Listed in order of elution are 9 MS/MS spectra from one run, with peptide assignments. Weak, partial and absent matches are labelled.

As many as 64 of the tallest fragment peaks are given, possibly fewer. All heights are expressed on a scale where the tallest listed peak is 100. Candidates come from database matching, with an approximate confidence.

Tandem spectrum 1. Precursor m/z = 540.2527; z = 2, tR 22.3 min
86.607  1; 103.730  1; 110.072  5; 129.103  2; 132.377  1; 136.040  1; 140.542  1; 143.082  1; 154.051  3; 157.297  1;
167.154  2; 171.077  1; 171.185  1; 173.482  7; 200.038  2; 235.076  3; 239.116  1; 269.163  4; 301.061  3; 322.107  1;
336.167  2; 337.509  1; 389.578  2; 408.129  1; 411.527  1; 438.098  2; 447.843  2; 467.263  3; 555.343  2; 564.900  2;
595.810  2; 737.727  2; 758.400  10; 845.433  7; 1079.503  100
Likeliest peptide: SM(+15.99)SPGHPTHL (moderate)
Marked peaks: y2 = 269.163, y4 = 467.263, y7 = 758.400, y8 = 845.433, b2 = 235.076, b3 = 322.107, b2-CH4SO = 171.077, prec = 1079.503, imm. H = 110.072

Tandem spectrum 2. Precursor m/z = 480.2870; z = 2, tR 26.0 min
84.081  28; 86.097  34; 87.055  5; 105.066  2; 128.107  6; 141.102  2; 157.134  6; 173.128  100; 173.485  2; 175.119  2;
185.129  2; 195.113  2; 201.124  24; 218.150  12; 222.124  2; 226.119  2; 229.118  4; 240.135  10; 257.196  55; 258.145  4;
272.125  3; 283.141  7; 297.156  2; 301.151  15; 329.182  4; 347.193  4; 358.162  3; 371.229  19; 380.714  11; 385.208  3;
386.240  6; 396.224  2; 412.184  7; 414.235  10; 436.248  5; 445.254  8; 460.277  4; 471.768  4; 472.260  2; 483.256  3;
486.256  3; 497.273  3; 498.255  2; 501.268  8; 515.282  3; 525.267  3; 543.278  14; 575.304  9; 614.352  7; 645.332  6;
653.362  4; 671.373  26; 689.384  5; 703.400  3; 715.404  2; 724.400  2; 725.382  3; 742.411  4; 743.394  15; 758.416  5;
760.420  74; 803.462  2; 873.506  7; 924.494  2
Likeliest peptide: no reliable match

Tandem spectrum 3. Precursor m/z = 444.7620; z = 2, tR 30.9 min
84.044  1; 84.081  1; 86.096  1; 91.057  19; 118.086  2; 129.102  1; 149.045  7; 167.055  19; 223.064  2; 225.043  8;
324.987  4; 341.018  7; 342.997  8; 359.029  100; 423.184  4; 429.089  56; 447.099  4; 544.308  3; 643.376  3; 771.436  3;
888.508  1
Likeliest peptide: KVGSTAVQV (high)
Modified residues: none
Intensity explained: 5%
Bonds covered: 3 of 8
Protein match: Neurofibromin (NF1, P21359)
Taxon: Homo sapiens
Marked peaks: y1 = 118.086, b6 = 544.308, b7 = 643.376, b8 = 771.436, imm. Q-NH3 = 84.044, imm. K-NH3 = 84.081

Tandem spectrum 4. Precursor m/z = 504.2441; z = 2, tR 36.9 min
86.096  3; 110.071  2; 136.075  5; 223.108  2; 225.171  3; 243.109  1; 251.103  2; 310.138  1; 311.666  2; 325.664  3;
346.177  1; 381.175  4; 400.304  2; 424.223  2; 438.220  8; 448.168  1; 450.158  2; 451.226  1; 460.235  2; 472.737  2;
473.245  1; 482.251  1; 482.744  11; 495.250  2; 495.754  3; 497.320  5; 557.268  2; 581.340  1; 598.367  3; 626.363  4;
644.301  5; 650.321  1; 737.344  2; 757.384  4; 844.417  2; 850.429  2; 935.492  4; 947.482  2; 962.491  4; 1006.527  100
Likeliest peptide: YSLSGSVAHS (high)
Modified residues: none
Intensity explained: 14%
Bonds covered: 5 of 9
Protein match: SURP and G-patch domain-containing protein 2 (SUGP2, Q8IX01)
Taxon: Homo sapiens
Marked peaks: y2 = 243.109, y6 = 557.268, y7 = 644.301, y8 = 757.384, y9 = 844.417, b2 = 251.103, b3-H2O = 346.177, a2 = 223.108, imm. L/I = 86.096, imm. H = 110.071, imm. Y = 136.075

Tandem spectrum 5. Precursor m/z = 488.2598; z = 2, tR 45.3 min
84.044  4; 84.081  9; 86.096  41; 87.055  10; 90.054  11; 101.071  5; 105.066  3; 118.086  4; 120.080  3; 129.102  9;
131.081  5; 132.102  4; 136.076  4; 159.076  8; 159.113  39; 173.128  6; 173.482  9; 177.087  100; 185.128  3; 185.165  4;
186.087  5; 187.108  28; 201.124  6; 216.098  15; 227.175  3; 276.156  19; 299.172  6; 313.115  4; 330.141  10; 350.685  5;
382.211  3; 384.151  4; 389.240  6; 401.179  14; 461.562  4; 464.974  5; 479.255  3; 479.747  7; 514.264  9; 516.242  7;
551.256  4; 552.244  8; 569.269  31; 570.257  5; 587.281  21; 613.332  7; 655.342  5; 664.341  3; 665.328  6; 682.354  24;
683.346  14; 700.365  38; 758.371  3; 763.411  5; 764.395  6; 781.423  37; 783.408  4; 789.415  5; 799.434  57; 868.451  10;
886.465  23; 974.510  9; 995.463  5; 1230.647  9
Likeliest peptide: SVSQNAIVSA (high)
Modified residues: none
Intensity explained: 77%
Bonds covered: 6 of 9
Protein match: Nuclear pore complex protein Nup155 (NUP155, O75694)
Taxon: Homo sapiens
Marked peaks: y1 = 90.054, y2 = 177.087, y3 = 276.156, y4 = 389.240, y8 = 789.415, b2 = 187.108, b5 = 516.242, b6 = 587.281, b7 = 700.365, b8 = 799.434, b9 = 886.465, y2-H2O = 159.076, b6-H2O = 569.269, b6-NH3 = 570.257, b7-H2O = 682.354, b7-NH3 = 683.346, b8-H2O = 781.423, b9-H2O = 868.451, a2 = 159.113, prec-H2O^2+ = 479.255, prec-NH3^2+ = 479.747, internal AI = 185.128, internal NA = 186.087, internal SQ = 216.098, internal NAI = 299.172, internal SQN = 330.141, internal SQNA = 401.179, imm. Q-NH3 = 84.044, imm. L/I = 86.096, imm. N = 87.055, imm. Q = 101.071

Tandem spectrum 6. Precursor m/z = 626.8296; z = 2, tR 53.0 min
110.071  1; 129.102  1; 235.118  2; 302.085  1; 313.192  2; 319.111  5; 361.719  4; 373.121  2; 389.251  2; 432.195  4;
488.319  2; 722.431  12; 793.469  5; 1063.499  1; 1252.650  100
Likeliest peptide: no peptide assigned

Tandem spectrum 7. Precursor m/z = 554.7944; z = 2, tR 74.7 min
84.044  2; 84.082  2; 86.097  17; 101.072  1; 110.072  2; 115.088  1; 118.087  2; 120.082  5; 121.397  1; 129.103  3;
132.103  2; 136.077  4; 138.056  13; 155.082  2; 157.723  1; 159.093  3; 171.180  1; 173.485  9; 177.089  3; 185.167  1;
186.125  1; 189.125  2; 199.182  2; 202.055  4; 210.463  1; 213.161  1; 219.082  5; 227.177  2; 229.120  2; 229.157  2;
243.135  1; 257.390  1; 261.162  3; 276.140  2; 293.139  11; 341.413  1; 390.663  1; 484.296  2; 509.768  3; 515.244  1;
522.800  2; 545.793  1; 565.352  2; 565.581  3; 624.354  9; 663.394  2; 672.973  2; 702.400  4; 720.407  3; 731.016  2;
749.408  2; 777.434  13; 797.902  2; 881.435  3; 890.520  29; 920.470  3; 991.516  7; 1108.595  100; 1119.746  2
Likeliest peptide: AM(+15.99)LGFRLDAV (high)
Modified residues: oxidation on M2
Intensity explained: 62%
Bonds covered: 5 of 9
Protein match: Catenin delta-1 (CTNND1, O60716)
Taxon: Homo sapiens
Marked peaks: y1 = 118.087, y2 = 189.125, y6 = 720.407, y7 = 777.434, y8 = 890.520, b2 = 219.082, b8 = 920.470, b9 = 991.516, y6-H2O = 702.400, b2-CH4SO = 155.082, prec-CH4SO^2+ = 522.800, prec-H2O^2+ = 545.793, prec = 1108.595, imm. L/I = 86.097, imm. F = 120.082

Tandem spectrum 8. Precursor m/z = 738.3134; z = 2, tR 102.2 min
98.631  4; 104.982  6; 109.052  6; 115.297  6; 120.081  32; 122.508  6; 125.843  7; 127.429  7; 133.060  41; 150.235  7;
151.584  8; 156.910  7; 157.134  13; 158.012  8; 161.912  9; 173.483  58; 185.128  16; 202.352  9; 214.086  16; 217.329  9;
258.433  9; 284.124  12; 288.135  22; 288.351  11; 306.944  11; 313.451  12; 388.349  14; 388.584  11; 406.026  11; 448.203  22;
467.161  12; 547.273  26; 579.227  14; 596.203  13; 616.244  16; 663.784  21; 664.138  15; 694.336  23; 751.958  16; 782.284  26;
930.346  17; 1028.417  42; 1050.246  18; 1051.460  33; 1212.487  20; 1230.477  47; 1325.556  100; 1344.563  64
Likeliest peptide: FM(+15.99)GDEWFVDSLN (very high)
Modified residues: oxidation on M2
Intensity explained: 44%
Bonds covered: 7 of 11
Protein match: Lysosomal protective protein (CTSA, P10619)
Taxon: Homo sapiens
Marked peaks: y1 = 133.060, y4 = 448.203, y5 = 547.273, y6 = 694.336, b4 = 467.161, b5 = 596.203, b6 = 782.284, b8 = 1028.417, b10 = 1230.477, b3-CH4SO = 288.135, b11-H2O = 1325.556, imm. F = 120.081

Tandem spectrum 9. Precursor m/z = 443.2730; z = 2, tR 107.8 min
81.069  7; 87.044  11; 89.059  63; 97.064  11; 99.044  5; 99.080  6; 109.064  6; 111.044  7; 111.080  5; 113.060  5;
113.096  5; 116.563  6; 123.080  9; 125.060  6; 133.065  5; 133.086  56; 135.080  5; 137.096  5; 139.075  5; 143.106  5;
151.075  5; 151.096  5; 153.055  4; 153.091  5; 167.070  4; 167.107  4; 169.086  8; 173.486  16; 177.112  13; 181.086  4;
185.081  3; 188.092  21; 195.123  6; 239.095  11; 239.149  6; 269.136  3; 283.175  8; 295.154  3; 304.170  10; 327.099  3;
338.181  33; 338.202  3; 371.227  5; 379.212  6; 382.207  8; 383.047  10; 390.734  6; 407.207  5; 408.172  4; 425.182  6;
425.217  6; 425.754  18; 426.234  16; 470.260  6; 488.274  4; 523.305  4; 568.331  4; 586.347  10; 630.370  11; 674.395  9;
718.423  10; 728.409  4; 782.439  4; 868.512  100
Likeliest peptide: unidentified

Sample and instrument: Organism: Homo sapiens. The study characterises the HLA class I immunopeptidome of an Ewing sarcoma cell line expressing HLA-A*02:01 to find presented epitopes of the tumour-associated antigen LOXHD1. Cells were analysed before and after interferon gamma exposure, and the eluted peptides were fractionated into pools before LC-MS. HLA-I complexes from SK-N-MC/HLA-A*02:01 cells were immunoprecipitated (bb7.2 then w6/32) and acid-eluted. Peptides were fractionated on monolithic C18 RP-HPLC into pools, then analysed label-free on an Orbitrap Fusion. Sample conditions: run type: fraction series; strain: SK-N-MC expressing HLA-A*02:01; material: cells; health: Ewing sarcoma; treatment: untreated; extract: HLA class I peptides (bb7.2 immunoprecipitation); fraction: 2. The peptides were not produced by a protease digestion step. The measurements were made on Orbitrap Fusion.